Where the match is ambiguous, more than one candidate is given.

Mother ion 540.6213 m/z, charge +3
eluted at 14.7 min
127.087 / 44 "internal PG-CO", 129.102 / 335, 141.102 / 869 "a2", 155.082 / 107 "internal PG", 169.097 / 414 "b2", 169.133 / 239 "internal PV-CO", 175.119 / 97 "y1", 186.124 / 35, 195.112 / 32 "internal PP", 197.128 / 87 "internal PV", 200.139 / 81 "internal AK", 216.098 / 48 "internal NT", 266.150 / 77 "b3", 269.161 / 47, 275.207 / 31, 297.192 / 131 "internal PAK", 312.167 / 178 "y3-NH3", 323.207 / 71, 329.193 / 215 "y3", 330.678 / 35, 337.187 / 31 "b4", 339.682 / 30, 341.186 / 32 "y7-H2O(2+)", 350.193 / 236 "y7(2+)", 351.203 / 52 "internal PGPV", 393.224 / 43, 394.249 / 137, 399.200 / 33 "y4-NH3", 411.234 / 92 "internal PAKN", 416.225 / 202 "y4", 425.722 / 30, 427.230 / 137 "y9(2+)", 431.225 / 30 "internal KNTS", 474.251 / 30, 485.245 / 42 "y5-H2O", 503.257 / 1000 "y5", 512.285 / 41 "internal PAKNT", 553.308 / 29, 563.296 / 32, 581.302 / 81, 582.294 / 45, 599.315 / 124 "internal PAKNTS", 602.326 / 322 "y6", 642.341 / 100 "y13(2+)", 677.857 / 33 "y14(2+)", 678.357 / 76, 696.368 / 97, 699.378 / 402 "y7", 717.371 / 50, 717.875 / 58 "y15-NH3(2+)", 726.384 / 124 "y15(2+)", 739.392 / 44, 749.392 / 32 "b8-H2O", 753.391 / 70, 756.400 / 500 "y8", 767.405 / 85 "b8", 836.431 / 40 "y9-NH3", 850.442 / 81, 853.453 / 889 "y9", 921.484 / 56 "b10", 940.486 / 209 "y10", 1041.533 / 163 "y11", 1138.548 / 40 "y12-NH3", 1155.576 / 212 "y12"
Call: APPAKNTSPGPVSSPGR (confidence 0.99)
Molecular formula: C69H114N22O23
Calculated mass: 1618.8427 Da
Observed mass: 1618.842 Da
Order taken from the database: A1-P2, P15-G16

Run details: Recorded for this sample: run type: standard. Fragmentation method: HCD. Sample: chemically synthesised peptides.